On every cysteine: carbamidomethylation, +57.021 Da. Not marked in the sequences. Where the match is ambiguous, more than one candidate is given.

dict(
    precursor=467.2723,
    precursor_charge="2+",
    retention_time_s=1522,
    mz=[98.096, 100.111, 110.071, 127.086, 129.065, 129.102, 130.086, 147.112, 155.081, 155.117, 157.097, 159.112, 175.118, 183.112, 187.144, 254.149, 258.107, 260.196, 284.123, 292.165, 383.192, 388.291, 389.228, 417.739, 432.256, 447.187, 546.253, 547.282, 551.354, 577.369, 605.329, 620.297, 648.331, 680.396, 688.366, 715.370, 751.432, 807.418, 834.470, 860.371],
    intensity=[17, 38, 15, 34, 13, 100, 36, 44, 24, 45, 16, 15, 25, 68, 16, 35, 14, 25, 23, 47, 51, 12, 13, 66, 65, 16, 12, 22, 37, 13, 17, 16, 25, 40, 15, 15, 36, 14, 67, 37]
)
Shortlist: unknown

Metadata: The sample was taken from Flavobacterium johnsoniae UW101. Sample conditions: strain: UW101; extract: SDS-PAGE gel bands, trypsin digest. Cleavage enzyme: trypsin. Acquired on Orbitrap Fusion Lumos.